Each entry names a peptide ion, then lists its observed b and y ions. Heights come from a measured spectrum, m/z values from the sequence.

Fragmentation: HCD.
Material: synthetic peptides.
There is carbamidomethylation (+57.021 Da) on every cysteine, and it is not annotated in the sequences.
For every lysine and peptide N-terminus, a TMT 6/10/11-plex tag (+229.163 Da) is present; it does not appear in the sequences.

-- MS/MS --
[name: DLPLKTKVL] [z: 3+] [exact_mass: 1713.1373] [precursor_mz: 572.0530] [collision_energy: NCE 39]
# Product m/z  relative abundance (%)  assignment
231.1703  4.0  y(2)
345.1971  100.0  b(1)
458.2812  52.0  b(2)
513.3416  24.0  b(5)++
523.8705  11.0  y(5)++
555.3340  7.0  b(3)
563.8654  10.0  b(6)++
588.4282  11.0  y(3)
628.9390  75.0  y(7)++
668.4180  9.0  b(4)
685.4810  57.0  y(8)++
689.4759  20.0  y(4)

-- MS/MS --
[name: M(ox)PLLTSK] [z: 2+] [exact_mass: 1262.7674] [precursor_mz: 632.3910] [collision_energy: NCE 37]
# Product m/z  relative abundance (%)  assignment
376.2757  30.0  y(1)
377.2056  72.0  b(1)
444.2918  7.0  y(6)++
463.3078  44.0  y(2)
474.2584  2.0  b(2)
564.3555  58.0  y(3)
587.3424  6.0  b(3)
677.4395  37.0  y(4)
700.4265  4.0  b(4)
790.5236  9.0  y(5)
887.5764  100.0  y(6)

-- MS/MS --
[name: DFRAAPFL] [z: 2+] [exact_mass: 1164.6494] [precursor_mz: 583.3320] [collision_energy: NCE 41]
# Product m/z  relative abundance (%)  assignment
132.1019  25.0  y(1)
279.1703  32.5  y(2)
345.1971  72.5  b(1)
360.2055  18.8  b(4)++
376.2231  37.5  y(3)
395.7241  23.8  b(5)++
411.2371  3.8  y(7)++
444.2505  20.0  b(6)++
447.2602  8.8  y(4)
492.2656  16.2  b(2)
517.7847  18.8  b(7)++
648.3667  10.0  b(3)
790.4409  10.0  b(5)
821.4669  100.0  y(7)